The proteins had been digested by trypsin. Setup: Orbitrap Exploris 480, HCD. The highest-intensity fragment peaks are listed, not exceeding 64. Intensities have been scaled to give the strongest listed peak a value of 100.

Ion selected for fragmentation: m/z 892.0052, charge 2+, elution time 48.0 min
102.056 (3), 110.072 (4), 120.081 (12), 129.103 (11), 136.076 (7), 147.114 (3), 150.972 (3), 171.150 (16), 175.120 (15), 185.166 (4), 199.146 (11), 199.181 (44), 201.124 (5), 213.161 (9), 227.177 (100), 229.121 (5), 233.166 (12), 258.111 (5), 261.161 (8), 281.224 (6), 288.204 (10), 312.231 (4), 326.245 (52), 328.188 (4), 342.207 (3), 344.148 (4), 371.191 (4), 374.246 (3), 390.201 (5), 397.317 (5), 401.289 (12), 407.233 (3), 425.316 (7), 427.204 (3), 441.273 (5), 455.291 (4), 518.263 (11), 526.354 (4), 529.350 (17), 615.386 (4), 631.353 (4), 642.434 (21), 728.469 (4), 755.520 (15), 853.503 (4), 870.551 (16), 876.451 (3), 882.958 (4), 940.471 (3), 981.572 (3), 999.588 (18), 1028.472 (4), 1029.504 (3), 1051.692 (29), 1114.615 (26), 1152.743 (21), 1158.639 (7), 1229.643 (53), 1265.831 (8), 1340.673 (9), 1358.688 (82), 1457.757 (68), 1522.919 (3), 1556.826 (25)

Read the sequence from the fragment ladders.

The precursor's neutral mass is 1781.996 Da, given m/z 892.0052 and charge 2+.

y ladder, read from the C-terminal end, beginning with water plus a proton (19.018):
y1 175.120: +156.102 = R
y2 288.204: +113.084 = L/I
y3 401.289: +113.085 = L/I
y4 529.350: +128.061 = Q
y5 642.434: +113.084 = L/I
y6 755.520: +113.086 = L/I
y7 870.551: +115.031 = D
y8 999.588: +129.037 = E
y9 1114.615: +115.027 = D
y10 1229.643: +115.028 = D
y11 1358.688: +129.045 = E
y12 1457.757: +99.069 = V
y13 1556.826: +99.069 = V
Delta mass, final y ion to intact peptide (MH+): 226.18 = maybe L/I + L/I

For the b series, read from the N-terminus and start from a proton (1.007):
b2 227.177: +226.170 = maybe L/I + L/I
b3 326.245: +99.068 = V
b4 425.316: +99.071 = V

The steps fix (226.170 Da)VVEDDEDLLQLLR, where a mass stands for residues that they leave open. Read L as L or I.

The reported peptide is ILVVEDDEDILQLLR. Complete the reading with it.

- IL: calculated 226.168, observed 226.170
Total: 1781.977 Da calculated, 1781.996 Da from the precursor.

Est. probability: 0.99
What each peak is: 175.12: y1 +R; 288.20: y2 +L; 401.29: y3 +L; 529.35: y4 +Q; 642.43: y5 +L; 755.52: y6 +I; 870.55: y7 +D; 999.59: y8 +E; 1114.62: y9 +D; 1229.64: y10 +D; 1358.69: y11 +E; 1457.76: y12 +V; 1556.83: y13 +V; 227.18: b2 +IL; 326.25: b3 +V; 425.32: b4 +V; 981.57: y8-H2O; 1340.67: y11-H2O; 199.18: a2; 397.32: a4; 171.15: internal VV-CO; 185.17: internal LV-CO; 199.15: internal VV; 201.12: internal VE-CO; 213.16: internal LV; 229.12: internal VE; 312.23: internal LVV; 328.19: internal VVE; 342.21: internal DIL; 344.15: internal VED; 441.27: internal LVVE; 102.06: imm. E